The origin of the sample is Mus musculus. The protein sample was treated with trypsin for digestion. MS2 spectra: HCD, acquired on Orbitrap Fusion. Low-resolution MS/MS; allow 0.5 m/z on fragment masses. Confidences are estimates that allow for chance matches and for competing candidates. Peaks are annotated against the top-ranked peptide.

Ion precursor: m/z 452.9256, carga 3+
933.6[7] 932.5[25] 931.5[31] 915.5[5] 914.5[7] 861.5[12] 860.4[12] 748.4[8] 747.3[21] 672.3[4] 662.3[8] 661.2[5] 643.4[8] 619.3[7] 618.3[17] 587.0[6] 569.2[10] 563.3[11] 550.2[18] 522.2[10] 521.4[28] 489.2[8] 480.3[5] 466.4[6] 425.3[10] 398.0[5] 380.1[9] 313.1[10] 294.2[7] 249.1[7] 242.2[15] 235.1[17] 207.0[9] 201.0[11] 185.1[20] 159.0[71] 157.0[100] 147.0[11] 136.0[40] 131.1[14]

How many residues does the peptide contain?
11 residues in total.

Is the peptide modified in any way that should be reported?
Nope.

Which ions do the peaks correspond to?
y1 = 147.0, a2 = 157.0, immonium W = 159.0, b2 = 185.1, b5^2 = 249.1, y7^2 = 466.4, b5-17 = 480.3, y3 = 489.2, y8-18^2 = 521.4, y9^2 = 587.0, y4 = 618.3, y4 isotope = 619.3, y10^2 = 643.4, y5 = 747.3, y5 isotope = 748.4, y6 = 860.4, y7-17 = 914.5, y7-17 isotope = 915.5, y7 = 931.5

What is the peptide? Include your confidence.
ALLQALEERWK
Conf.: 99%
Other candidates: none found